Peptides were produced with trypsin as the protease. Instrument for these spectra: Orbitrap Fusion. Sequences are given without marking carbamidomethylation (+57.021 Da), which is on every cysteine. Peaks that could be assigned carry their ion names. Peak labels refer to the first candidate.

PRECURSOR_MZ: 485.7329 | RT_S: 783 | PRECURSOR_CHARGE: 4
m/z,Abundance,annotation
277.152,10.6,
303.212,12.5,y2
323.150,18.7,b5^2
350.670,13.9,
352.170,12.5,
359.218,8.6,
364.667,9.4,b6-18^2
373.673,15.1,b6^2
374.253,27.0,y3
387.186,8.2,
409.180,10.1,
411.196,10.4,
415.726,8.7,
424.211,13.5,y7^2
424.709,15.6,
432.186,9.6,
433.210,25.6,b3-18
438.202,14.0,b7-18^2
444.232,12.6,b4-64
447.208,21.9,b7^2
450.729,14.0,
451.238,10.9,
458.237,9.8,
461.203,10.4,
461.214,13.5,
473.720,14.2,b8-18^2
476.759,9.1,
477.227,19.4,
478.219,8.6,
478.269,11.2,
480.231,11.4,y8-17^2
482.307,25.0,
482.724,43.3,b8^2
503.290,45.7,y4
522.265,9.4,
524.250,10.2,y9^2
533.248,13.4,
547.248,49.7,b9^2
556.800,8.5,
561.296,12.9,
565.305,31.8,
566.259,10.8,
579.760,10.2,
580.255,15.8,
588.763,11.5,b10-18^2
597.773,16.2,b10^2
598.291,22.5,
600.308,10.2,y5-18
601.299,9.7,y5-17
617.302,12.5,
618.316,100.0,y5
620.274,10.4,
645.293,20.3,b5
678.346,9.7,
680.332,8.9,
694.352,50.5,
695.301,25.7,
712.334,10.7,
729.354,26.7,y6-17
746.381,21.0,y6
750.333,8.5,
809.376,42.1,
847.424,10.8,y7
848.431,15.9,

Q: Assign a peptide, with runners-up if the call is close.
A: RFM[Oxidation]GHTFAETQDEAKR, probability 99%